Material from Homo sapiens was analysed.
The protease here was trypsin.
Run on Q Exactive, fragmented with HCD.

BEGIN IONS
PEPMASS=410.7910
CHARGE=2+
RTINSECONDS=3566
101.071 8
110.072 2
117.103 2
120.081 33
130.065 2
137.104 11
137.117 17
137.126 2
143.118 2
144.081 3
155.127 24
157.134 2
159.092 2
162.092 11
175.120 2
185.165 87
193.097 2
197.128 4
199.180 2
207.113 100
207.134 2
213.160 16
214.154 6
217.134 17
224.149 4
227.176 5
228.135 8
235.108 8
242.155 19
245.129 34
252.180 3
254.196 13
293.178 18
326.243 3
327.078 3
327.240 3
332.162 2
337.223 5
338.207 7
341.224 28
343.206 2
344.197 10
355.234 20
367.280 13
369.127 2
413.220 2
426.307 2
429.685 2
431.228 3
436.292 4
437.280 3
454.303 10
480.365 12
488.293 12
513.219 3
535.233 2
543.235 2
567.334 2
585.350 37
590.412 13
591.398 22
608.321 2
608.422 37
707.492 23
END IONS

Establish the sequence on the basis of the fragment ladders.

Given a precursor m/z of 410.7910 and a charge of 2+, the neutral mass equals 819.567 Da.

y series, C-terminal residue first, counted from water plus a proton (19.018):
y1 155.127: +136.109 = K(+8.01)
y2 254.196: +99.069 = V
y3 367.280: +113.084 = L/I
y4 480.365: +113.085 = L/I
y5 608.422: +128.057 = Q
y6 707.492: +99.070 = V
End of the y ladder to MH+: 113.08 = L/I

b ladder (N-terminus first), start = proton (1.007):
b2 213.160: +212.153 = a gap that fits L/I + V (order open)
b4 454.303: +241.143 = a gap that fits L/I + Q (order open)
Whole peptide (MH+, less water) minus the last b ion: 348.26 = an unread stretch

With a calculated mass of 819.567 Da, LVQLLVK[Label:13C(6)15N(2)] is the matched peptide. These steps cannot tell L from I.

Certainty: very high, 99%
Fragment ions: Q immonium at 101.071 | y1-H2O at 137.117 | y1 at 155.127 | a2 at 185.165 | b2 at 213.160 | y2 at 254.196 | int(LLV) at 326.243 | int(QLL) at 355.234 | y3 at 367.280 | a4 at 426.307 | b4-H2O at 436.292 | b4-NH3 at 437.280 | b4 at 454.303 | y4 at 480.365 | y5-NH3 at 591.398 | y5 at 608.422 | y6 at 707.492